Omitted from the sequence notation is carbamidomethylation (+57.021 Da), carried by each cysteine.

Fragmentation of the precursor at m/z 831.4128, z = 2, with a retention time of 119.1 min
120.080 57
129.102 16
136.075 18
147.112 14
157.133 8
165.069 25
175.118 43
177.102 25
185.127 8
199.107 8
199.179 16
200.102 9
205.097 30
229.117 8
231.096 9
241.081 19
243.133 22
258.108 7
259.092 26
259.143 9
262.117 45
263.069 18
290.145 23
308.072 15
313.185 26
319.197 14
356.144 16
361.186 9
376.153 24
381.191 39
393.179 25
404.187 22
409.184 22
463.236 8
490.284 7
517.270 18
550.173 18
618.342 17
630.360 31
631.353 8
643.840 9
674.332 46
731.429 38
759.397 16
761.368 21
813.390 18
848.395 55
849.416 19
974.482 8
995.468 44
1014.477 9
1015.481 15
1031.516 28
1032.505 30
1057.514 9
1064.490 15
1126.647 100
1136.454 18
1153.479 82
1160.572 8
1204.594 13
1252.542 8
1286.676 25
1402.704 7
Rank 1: IDM(+15.99)CPANILQETLK [secure]
Modifications: oxidation on M3
Molecular formula: C70H120N18O24S2
Calculated monoisotopic mass: 1660.8164 Da
Precursor mass error: -3.2 ppm
Matched intensity: 18%
Cleavages seen: 7 of 13
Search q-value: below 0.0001
Protein match: GTP-binding protein 1 (Gtpbp1, O08582)
Position in protein: 310-323
Protein's organism: Mus musculus
Measured neutral mass: 1660.811 Da
Marked peaks: 129.102: y1-H2O; 147.112: y1; 229.117: b2; 376.153: b3; 490.284: y4; 618.342: y5; 643.840: y11^2; 731.429: y6; 1126.647: y10; 1286.676: y11

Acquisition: Sampled organism(s): Mus musculus. Experimental condition: strain: Pkd1 flox/flox; Pax8rtTA; TetOCre; material: primary kidney cell culture; extract: anti-Anks3 immunoprecipitate, 75 kDa gel band. Proteins were subjected to digestion with trypsin. Acquisition instrument: Q Exactive Plus.